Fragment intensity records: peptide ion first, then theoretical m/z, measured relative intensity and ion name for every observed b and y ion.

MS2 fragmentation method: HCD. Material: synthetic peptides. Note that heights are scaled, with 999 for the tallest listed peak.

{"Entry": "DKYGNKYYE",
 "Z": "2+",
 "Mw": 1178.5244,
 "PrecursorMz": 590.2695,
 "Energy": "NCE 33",
 "peaks": [[148.060,666,"y1"],[244.129,958,"b2"],[311.124,999,"y2"],[407.193,603,"b3"],[435.211,125,"b7^2"],[464.214,312,"b4"],[474.187,104,"y3"],[516.743,104,"b8^2"],[532.756,291,"y8^2"],[578.257,83,"b5"],[602.282,229,"y4"],[706.352,208,"b6"],[716.325,83,"y5"],[773.346,500,"y6"],[869.415,229,"b7"],[936.410,583,"y7"],[1032.479,42,"b8"]]}

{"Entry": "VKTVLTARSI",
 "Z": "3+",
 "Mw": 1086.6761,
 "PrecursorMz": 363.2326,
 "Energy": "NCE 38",
 "peaks": [[132.102,120,"y1"],[219.134,120,"y2"],[228.171,190,"b2"],[329.218,130,"b3"],[375.235,170,"y3"],[428.287,90,"b4"],[446.272,729,"y4"],[547.320,999,"y5"],[660.404,90,"y6"],[759.472,30,"y7"],[860.520,30,"y8"]]}

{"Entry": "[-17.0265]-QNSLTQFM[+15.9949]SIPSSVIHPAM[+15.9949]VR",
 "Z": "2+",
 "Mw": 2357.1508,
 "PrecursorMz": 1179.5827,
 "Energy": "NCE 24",
 "peaks": [[175.119,120,"y1"],[274.187,40,"y2"],[421.223,40,"y3"],[426.198,140,"b4"],[527.246,190,"b5"],[589.313,929,"y5"],[655.305,180,"b6"],[726.372,420,"y6"],[802.373,430,"b7"],[839.456,110,"y7"],[938.524,40,"y8"],[949.408,260,"b8"],[1025.556,30,"y9"],[1036.440,40,"b9"],[1149.525,70,"b10"],[1209.641,999,"y11"],[1322.725,40,"y12"],[1409.757,90,"y13"],[1769.853,60,"b16"]]}